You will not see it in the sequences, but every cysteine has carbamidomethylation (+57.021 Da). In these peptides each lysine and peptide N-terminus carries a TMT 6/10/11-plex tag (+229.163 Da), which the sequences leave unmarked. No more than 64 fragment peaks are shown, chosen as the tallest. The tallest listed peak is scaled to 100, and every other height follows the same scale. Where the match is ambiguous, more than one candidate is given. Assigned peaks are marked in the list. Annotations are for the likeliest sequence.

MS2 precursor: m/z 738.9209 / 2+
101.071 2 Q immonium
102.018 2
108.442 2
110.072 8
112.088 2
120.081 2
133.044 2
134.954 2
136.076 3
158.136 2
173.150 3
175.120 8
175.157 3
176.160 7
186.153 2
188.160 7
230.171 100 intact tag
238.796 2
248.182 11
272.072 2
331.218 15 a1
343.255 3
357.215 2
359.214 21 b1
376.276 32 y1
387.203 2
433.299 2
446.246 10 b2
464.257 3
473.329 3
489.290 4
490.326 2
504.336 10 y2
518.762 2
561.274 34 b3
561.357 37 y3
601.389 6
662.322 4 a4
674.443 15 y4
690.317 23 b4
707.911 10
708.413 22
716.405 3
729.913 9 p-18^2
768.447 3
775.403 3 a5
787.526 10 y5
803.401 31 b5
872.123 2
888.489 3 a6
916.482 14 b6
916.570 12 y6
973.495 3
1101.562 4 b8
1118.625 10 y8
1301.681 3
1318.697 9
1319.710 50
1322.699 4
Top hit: ESDELIGQK (prob. 99%)
Monoisotopic mass: 1475.8237 Da
Precursor error: +2.4 ppm
Matched intensity: 66%
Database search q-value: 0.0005
Cleavage: one end was not made by the enzyme
Order taken from the database: none

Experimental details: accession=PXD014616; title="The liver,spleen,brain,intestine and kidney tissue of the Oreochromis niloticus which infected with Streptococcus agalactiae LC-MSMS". Organism of origin: Oreochromis niloticus niloticus. The digesting enzyme was trypsin. MS2 spectra: HCD, acquired on Q Exactive.